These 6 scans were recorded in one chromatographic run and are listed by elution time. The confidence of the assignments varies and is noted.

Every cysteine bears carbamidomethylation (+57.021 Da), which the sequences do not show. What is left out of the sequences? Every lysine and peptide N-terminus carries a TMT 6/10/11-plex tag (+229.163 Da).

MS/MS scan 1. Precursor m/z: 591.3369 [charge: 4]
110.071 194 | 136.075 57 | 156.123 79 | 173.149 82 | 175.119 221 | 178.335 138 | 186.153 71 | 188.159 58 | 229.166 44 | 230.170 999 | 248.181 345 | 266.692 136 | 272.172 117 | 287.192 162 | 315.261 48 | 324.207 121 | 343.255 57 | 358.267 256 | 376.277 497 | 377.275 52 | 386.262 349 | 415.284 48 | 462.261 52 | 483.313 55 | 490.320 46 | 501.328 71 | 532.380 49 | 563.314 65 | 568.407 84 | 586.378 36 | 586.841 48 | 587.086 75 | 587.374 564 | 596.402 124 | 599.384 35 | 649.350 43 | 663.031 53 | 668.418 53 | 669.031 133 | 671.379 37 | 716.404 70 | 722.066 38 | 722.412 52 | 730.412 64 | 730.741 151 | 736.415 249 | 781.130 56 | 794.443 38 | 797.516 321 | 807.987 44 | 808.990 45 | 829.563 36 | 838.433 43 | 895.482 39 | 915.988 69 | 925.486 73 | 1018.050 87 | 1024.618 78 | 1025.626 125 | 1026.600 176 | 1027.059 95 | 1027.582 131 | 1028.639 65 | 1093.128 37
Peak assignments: nothing assigned
Likeliest peptide: not identified
Observed mass: 2361.318 Da

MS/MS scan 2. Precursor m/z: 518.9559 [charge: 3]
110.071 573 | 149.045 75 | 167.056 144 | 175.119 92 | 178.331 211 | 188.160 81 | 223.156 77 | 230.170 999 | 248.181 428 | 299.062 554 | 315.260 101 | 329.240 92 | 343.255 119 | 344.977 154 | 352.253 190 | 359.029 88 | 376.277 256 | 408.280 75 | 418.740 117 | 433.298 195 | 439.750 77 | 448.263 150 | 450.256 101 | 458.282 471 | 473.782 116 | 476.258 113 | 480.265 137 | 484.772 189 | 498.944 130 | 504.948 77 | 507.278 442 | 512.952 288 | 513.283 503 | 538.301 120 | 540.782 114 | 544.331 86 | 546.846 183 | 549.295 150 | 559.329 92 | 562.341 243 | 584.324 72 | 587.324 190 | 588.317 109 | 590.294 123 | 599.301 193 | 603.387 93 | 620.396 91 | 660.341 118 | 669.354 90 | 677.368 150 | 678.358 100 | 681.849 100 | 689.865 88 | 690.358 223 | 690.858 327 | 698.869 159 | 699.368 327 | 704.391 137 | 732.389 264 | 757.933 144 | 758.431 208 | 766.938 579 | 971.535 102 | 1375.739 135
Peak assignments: 230.170 cleaved tag | 513.283 parent-17^3 | 458.282 b2 | 512.952 parent-18^3 | 376.277 y1 | 433.298 y2 | 587.324 b3 | 484.772 y6^2 | 549.295 y7^2 | 590.294 b8^2 | 343.255 b1 | 540.782 y7-17^2 | 476.258 y6-17^2 | 971.535 b6 | 315.260 a1 | 559.329 a3 | 584.324 y3
Likeliest peptide: LDELRDEGK and a sodium ion in place of a proton (+21.982 Da), position not fixed by the fragments (prob. 90%)
Source protein: Albumin (ALB, P02768)
Protein's organism: Homo sapiens
Observed mass: 1553.846 Da

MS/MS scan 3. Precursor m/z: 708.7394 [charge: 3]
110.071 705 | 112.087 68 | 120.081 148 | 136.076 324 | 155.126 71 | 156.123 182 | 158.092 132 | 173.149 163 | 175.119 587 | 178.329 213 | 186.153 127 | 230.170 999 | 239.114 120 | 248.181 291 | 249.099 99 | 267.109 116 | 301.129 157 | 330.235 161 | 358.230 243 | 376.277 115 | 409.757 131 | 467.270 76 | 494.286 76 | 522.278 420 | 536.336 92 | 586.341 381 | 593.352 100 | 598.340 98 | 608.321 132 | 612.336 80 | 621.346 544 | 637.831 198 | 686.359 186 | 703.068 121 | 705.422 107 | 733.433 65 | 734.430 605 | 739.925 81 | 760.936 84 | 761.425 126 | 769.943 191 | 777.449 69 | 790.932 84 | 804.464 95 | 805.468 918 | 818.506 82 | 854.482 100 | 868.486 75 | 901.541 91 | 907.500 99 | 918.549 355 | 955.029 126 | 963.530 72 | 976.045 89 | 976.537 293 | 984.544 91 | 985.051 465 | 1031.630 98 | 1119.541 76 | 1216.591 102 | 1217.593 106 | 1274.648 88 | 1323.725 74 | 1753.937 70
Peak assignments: 230.170 cleaved tag | 175.119 y1 | 586.341 b3 | 358.230 b1 | 769.943 y11^2 | 330.235 a1 | 158.092 y1-17 | 761.425 y11-17^2 | 703.068 parent-17^3 | 705.422 y10^2 | 804.464 b10^2 | 901.541 y8 | 760.936 b9^2 | 612.336 b6^2 | 868.486 b11^2 | 112.087 immonium R-17
Likeliest peptide: QLDEKEALISQLTR with a sodium ion in place of a proton (+21.982 Da); the site is not settled (prob. 90%)
Source protein: Myosin-7 (MYH7, P12883)
Protein's organism: Homo sapiens
Observed mass: 2123.196 Da

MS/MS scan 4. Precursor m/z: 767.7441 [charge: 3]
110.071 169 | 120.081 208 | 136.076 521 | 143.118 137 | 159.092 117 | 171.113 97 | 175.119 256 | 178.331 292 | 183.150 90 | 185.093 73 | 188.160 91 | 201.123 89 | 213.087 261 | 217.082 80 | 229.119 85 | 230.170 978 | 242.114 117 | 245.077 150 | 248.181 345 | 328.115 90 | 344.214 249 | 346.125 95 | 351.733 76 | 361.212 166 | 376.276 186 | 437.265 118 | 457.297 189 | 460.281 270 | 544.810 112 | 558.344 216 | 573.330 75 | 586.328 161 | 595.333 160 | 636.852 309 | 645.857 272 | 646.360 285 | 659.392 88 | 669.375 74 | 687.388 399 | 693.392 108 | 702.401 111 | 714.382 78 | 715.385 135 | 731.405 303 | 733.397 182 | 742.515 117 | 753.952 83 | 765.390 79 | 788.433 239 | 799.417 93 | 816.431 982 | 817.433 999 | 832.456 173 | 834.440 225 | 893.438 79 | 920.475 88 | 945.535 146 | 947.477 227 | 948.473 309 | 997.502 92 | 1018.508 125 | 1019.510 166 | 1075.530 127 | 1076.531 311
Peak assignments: 817.433 b5-18 isotope | 816.431 b5-18 | 230.170 cleaved tag | 136.076 immonium Y | 731.405 y7 | 646.360 b3 | 460.281 b2 | 175.119 y1 | 834.440 b5 | 733.397 b4 | 832.456 y8 | 361.212 b1 | 945.535 y9 | 715.385 b4-18 | 159.092 immonium W | 997.502 b6 | 714.382 y7-17 | 573.330 y11^2
Likeliest peptide: MVWSTYSATVLTPGTTVTR with an M+1 precursor (prob. 99%)
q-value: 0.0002
Source protein: Titin (TTN, Q8WZ42)
Protein's organism: Homo sapiens
Observed mass: 2300.210 Da (M+1 peak)

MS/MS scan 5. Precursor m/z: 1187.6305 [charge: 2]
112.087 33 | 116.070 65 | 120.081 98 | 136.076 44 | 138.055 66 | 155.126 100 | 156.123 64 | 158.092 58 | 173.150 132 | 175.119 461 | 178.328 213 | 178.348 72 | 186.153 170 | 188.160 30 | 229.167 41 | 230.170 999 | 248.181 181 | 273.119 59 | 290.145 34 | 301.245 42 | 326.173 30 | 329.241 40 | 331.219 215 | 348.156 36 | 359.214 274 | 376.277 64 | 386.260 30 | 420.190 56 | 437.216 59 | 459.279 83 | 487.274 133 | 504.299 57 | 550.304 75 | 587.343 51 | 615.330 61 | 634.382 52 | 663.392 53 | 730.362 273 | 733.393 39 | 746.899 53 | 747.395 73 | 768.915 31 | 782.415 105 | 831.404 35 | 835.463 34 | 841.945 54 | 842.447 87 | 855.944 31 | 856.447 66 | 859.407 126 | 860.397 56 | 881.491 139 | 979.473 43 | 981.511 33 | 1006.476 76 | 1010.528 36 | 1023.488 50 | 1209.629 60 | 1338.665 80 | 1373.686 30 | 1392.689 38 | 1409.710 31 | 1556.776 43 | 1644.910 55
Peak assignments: 230.170 cleaved tag | 175.119 y1 | 359.214 b1 | 730.362 b4 | 331.219 a1 | 881.491 y7 | 487.274 b2 | 859.407 b5 | 782.415 b9^2 | 120.081 immonium F | 459.279 a2 | 1006.476 b6 | 550.304 y4 | 747.395 b8^2 isotope | 856.447 b10^2 isotope | 615.330 b3 | 437.216 y3 | 273.119 y2-17 | 158.092 y1-17 | 420.190 y3-17 | 663.392 y5 | 746.899 b8^2 | 634.382 int. EFK | 587.343 a3 | 1010.528 y8 | 348.156 int. EAF | 831.404 a5 | 290.145 y2 | 112.087 immonium R-17 | 855.944 b10^2
Likeliest peptide: EQQDEFKEAFLLFDR with an M+1 precursor (prob. 99%)
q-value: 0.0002
Source protein: Myosin light chain 1/3, skeletal muscle isoform (MYL1, P05976)
Protein's organism: Homo sapiens
Observed mass: 2373.246 Da (M+1 peak)

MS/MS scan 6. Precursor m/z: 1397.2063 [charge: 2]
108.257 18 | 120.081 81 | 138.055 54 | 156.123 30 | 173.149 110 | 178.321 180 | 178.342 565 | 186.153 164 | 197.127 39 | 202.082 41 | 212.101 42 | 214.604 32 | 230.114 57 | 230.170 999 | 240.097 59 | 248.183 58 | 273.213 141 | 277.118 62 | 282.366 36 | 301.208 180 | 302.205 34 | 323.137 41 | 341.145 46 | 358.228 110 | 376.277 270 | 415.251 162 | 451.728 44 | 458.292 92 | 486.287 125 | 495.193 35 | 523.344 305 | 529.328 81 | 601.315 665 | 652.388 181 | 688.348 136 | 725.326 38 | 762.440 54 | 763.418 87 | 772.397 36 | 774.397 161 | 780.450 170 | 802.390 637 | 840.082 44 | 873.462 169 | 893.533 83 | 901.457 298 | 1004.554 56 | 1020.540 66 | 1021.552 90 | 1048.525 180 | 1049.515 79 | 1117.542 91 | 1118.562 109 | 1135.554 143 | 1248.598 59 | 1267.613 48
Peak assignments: 230.170 cleaved tag | 601.315 b5 | 802.390 b7 | 523.344 y2 | 901.457 b8 | 376.277 y1 | 652.388 y3 | 301.208 b1 | 1048.525 b9 | 780.450 y4 | 873.462 a8 | 415.251 b3 | 774.397 a7 | 1135.554 b10 | 273.213 a1 | 688.348 b6 | 486.287 b4 | 358.228 b2 | 458.292 a4 | 1117.542 b10-18 | 763.418 y4-17 | 893.533 y5 | 120.081 immonium F | 277.118 int. FE | 1248.598 b11-18 | 230.114 int. QT | 1004.554 y6-17 | 762.440 y4-18 | 212.101 int. QT-18 | 202.082 int. SN | 495.193 int. SMFE
Likeliest peptide: AGGAN[Deamidated]SNVFSMFEQTQIQEFK with an M+1 precursor (prob. 90%)
Source protein: Myosin regulatory light chain 2, ventricular/cardiac muscle isoform (MYL2, P10916)
Protein's organism: Homo sapiens
Observed mass: 2792.398 Da (M+1 peak)

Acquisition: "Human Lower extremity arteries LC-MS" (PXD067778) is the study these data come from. The biological source of the sample is Homo sapiens. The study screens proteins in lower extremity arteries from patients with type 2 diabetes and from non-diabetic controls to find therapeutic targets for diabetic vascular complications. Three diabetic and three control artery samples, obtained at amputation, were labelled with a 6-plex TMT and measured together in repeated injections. Lower extremity artery tissue from amputations; proteins digested and TMT6-labelled, pooled, analysed by LC-MS/MS on a TripleTOF 5600 with a 95 min gradient, two repeat injections. Recorded for this sample: material: lower extremity artery. Digestion protease: trypsin. Fragmentation was carried out by HCD, with TripleTOF 5600 as the instrument.